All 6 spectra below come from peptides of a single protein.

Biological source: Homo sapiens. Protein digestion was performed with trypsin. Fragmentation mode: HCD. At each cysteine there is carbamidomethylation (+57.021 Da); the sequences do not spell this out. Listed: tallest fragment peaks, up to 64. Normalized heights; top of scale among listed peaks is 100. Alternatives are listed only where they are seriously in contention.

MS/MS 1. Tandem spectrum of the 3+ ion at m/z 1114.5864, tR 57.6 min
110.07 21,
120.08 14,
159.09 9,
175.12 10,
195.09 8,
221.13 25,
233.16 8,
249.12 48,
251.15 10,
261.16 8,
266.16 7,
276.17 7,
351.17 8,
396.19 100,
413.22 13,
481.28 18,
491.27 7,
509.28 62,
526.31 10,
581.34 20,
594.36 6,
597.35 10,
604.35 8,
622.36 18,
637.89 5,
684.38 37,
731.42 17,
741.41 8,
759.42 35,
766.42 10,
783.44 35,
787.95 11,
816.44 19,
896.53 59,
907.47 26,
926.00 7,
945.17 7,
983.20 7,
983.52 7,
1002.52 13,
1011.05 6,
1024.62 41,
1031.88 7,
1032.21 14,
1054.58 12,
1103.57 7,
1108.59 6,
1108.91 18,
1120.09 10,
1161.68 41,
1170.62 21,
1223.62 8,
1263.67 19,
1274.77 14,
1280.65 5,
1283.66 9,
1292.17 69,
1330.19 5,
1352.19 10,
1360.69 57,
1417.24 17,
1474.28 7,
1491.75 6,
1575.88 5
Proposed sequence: TFFIIHGWTMSGIFENWLHKLVSALHTR, probability 0.99
Peak assignments: {"imm. H": 110.07, "imm. F": 120.08, "imm. W": 159.09, "y1": 175.12, "int. HG": 195.09, "a2": 221.13, "int. FI-CO": 233.16, "b2": 249.12, "int. IH": 251.15, "int. FI": 261.16, "int. HK": 266.16, "y2": 276.17, "b3": 396.19, "y3": 413.22, "a4": 481.28, "b4-H2O": 491.27, "b4": 509.28, "y4": 526.31, "y10 2+": 581.34, "a5": 594.36, "y5": 597.35, "b5-H2O": 604.35, "b5": 622.36, "y11 2+": 637.89, "y6": 684.38, "a6": 731.42, "b6-H2O": 741.41, "b6": 759.42, "y7-NH3": 766.42, "y7": 783.44, "y13 2+": 787.95, "b7": 816.44, "y8": 896.53, "y15 2+": 926.00, "b8": 1002.52, "y17 2+": 1011.05, "y9": 1024.62, "y26 3+": 1031.88, "y26 3+ isotope": 1032.21, "y18 2+": 1054.58, "b9": 1103.57, "precursor-H2O 3+": 1108.59, "precursor-NH3 3+": 1108.91, "y19 2+": 1120.09, "y10": 1161.68, "y20 2+": 1170.62, "b20 2+": 1223.62, "y21 2+": 1263.67, "y11": 1274.77, "y22-NH3 2+": 1283.66, "y22 2+": 1292.17, "y23-NH3 2+": 1352.19, "y23 2+": 1360.69, "y24 2+": 1417.24, "b13": 1491.75}

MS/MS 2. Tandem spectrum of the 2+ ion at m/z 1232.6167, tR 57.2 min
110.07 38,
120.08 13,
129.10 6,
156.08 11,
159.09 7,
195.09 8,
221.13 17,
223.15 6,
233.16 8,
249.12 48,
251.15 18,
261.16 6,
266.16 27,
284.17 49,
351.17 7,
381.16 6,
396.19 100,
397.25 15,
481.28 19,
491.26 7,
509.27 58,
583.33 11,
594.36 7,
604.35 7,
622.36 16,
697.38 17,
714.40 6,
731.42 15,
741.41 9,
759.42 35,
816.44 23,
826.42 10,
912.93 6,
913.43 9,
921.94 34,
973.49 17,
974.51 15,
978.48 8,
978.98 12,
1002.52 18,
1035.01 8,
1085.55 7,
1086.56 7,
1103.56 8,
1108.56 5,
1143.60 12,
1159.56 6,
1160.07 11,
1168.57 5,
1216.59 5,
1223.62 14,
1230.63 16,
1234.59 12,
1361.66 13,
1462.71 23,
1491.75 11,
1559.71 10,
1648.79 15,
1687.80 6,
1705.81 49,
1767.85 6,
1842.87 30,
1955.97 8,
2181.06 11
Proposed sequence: TFFIIHGWTMSGIFENWLHK, probability 0.99
Peak assignments: {"imm. H": 110.07, "imm. F": 120.08, "y1-H2O": 129.10, "imm. W": 159.09, "int. HG": 195.09, "a2": 221.13, "int. IH-CO": 223.15, "int. FI-CO": 233.16, "b2": 249.12, "int. IH": 251.15, "int. FI": 261.16, "y2-H2O": 266.16, "y2": 284.17, "int. HGW": 381.16, "b3": 396.19, "y3": 397.25, "a4": 481.28, "b4-H2O": 491.26, "b4": 509.27, "y4": 583.33, "a5": 594.36, "b5-H2O": 604.35, "b5": 622.36, "y5": 697.38, "a6": 731.42, "b6-H2O": 741.41, "b6": 759.42, "b7": 816.44, "y6": 826.42, "y15-H2O 2+": 912.93, "y15-H2O 2+ isotope": 913.43, "y15 2+": 921.94, "y7": 973.49, "y16 2+": 978.48, "y16 2+ isotope": 978.98, "b8": 1002.52, "b9-H2O": 1085.55, "y8": 1086.56, "b9": 1103.56, "y18 2+": 1108.56, "y9": 1143.60, "b19 2+": 1159.56, "b19 2+ isotope": 1160.07, "b10-H2O": 1216.59, "precursor-H2O 2+": 1223.62, "y10": 1230.63, "y11": 1361.66, "y12": 1462.71, "b13": 1491.75, "y13": 1648.79, "y14-H2O": 1687.80, "y14": 1705.81, "b15": 1767.85, "y15": 1842.87, "y16": 1955.97, "b18": 2181.06}

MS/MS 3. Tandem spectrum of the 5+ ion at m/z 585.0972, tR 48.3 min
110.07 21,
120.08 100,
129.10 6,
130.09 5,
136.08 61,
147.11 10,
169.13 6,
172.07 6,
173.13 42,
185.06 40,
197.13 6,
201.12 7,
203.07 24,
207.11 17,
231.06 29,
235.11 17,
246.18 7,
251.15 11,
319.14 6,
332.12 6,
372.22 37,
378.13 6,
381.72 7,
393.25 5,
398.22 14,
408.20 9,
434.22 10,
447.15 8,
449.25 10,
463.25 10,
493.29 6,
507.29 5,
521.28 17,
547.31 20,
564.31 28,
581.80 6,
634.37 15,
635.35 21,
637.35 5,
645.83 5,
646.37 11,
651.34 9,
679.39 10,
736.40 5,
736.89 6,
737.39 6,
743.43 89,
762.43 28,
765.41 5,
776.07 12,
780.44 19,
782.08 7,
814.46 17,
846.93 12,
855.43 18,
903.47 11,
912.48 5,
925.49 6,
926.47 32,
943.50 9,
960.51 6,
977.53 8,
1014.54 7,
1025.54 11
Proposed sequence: DDFSLGNVHLIGYSLGAHVAGYAGNFVK, probability 0.99
Peak assignments: {"imm. H": 110.07, "imm. F": 120.08, "y1-H2O": 129.10, "y1-NH3": 130.09, "imm. Y": 136.08, "y1": 147.11, "int. GN": 172.07, "int. SL-CO": 173.13, "y3 2+": 197.13, "int. SL": 201.12, "a2": 203.07, "int. FS-CO": 207.11, "b2": 231.06, "int. FS": 235.11, "y2": 246.18, "int. HL": 251.15, "int. GNF": 319.14, "b3": 378.13, "y3": 393.25, "int. GNVH": 408.20, "b4-H2O": 447.15, "y4": 507.29, "y5": 564.31, "y11 2+": 581.80, "y6": 635.35, "y13 2+": 645.83, "y15-H2O 2+": 736.89, "y15-H2O 2+ isotope": 737.39, "y23 3+": 782.08, "y17-H2O 2+": 846.93, "y8": 855.43, "y18-H2O 2+": 903.47, "y18 2+": 912.48, "y9": 926.47, "y19-NH3 2+": 960.51, "y10": 1025.54}

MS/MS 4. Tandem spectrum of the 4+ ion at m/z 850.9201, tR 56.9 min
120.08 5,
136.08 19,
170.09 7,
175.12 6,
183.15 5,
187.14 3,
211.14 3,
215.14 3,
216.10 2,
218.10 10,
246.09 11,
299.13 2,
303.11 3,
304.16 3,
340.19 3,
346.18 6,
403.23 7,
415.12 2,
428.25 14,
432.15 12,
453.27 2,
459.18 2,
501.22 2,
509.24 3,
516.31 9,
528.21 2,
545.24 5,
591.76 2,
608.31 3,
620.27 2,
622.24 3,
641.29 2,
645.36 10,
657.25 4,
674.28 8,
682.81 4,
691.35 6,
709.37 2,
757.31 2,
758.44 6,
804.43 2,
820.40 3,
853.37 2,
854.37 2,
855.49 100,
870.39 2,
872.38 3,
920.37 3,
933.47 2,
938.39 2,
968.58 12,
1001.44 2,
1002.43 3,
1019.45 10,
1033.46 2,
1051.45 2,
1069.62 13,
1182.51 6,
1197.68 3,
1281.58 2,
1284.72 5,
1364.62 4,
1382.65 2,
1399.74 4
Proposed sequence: NMGEIEPTFYVTLYGTNADSQTLPLEIVER, probability 0.99
Peak assignments: {"imm. F": 120.08, "imm. Y": 136.08, "y1": 175.12, "int. LP-CO": 183.15, "int. TL-CO": 187.14, "int. LP": 211.14, "int. TL": 215.14, "int. TN": 216.10, "a2": 218.10, "b2": 246.09, "b3": 303.11, "y2": 304.16, "int. IEP": 340.19, "int. PTF": 346.18, "y3": 403.23, "b4-NH3": 415.12, "y7 2+": 428.25, "b4": 432.15, "int. LPLE": 453.27, "int. PTFY": 509.24, "y4": 516.31, "b5-NH3": 528.21, "b5": 545.24, "int. PTFYV": 608.31, "y5": 645.36, "b6-NH3": 657.25, "b6": 674.28, "y6": 758.44, "b8-H2O": 854.37, "y7": 855.49, "b8": 872.38, "y8": 968.58, "b9-H2O": 1001.44, "b9-NH3": 1002.43, "b9": 1019.45, "y9": 1069.62, "b10": 1182.51, "y10": 1197.68, "b11": 1281.58, "y11": 1284.72, "b12-H2O": 1364.62, "y12": 1399.74}

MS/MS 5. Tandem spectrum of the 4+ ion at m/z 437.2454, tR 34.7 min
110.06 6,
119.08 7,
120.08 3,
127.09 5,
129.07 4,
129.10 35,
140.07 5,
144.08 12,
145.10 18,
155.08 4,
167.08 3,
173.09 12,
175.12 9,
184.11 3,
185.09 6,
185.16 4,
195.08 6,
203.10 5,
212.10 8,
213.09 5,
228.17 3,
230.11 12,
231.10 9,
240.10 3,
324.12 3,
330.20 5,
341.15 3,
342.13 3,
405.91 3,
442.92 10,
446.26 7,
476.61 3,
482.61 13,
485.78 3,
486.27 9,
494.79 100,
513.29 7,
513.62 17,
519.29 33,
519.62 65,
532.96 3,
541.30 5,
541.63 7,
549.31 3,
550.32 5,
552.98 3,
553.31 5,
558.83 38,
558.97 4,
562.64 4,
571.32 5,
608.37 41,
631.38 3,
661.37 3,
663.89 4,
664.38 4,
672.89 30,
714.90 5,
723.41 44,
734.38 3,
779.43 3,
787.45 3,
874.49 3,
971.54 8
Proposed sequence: ATQTEVKPSVRFNLR, probability 0.99
Peak assignments: {"imm. F": 120.08, "a2": 145.10, "b2-H2O": 155.08, "int. PS-H2O": 167.08, "b2": 173.09, "y1": 175.12, "int. PS": 185.09, "int. TE-CO": 203.10, "int. TQ-H2O": 212.10, "int. TE-H2O": 213.09, "int. VK": 228.17, "int. TQ": 230.11, "int. TE": 231.10, "y8 3+": 330.20, "y10 3+": 405.91, "y7 2+": 446.26, "y12 3+": 482.61, "y8-H2O 2+": 485.78, "y8-NH3 2+": 486.27, "y8 2+": 494.79, "y4": 549.31, "y9-NH3 2+": 550.32, "y9 2+": 558.83, "y10 2+": 608.37, "y11-H2O 2+": 663.89, "y11-NH3 2+": 664.38, "y11 2+": 672.89, "y12-NH3 2+": 714.90, "y12 2+": 723.41, "y7-NH3": 874.49, "y8-NH3": 971.54}

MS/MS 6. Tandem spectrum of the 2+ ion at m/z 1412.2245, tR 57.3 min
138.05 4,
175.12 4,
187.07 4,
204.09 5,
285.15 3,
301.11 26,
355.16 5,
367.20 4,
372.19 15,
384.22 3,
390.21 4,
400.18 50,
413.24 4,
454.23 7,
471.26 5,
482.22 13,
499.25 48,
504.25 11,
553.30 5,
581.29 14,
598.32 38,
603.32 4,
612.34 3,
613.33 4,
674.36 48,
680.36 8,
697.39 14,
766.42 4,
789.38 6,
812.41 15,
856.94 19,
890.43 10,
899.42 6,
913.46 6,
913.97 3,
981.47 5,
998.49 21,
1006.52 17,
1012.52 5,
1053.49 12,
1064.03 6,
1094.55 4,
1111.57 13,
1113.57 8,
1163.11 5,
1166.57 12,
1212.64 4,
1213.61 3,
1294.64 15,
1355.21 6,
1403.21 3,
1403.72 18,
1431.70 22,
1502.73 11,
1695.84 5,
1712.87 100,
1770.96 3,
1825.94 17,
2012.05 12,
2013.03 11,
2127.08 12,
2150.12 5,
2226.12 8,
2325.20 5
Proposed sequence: DANVVVVDWLPLAHQLYTDAVNNTR, probability 0.99
Peak assignments: {"y1": 175.12, "b2": 187.07, "int. ANV": 285.15, "b3": 301.11, "a4": 372.19, "int. ANVV": 384.22, "y3": 390.21, "b4": 400.18, "int. VVVD": 413.24, "a5": 471.26, "b5-NH3": 482.22, "b5": 499.25, "y4": 504.25, "b6-NH3": 581.29, "b6": 598.32, "y5": 603.32, "y6": 674.36, "b7-NH3": 680.36, "b7": 697.39, "y7": 789.38, "b8": 812.41, "y15 2+": 856.94, "y8": 890.43, "b9-NH3": 981.47, "b9": 998.49, "y17 2+": 1006.52, "y9": 1053.49, "y18 2+": 1064.03, "b10-NH3": 1094.55, "b10": 1111.57, "y19 2+": 1113.57, "y20 2+": 1163.11, "y10": 1166.57, "y21 2+": 1212.64, "y11": 1294.64, "precursor-H2O 2+": 1403.21, "precursor-NH3 2+": 1403.72, "y12": 1431.70, "y13": 1502.73, "y15-NH3": 1695.84, "y15": 1712.87, "b16": 1770.96, "y16": 1825.94, "y19": 2226.12, "y20": 2325.20}

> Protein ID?
Endothelial lipase (LIPG, Q9Y5X9).

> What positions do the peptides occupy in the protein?
ATQTEVKPSVRFNLR (40-54), TFFIIHGWTMSGIFENWLHK (85-104), TFFIIHGWTMSGIFENWLHKLVSALHTR (85-112), DANVVVVDWLPLAHQLYTDAVNNTR (115-139), DDFSLGNVHLIGYSLGAHVAGYAGNFVK (156-183), NMGEIEPTFYVTLYGTNADSQTLPLEIVER (360-389).

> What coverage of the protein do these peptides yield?
Coverage by residue: 126 of 500 (25%).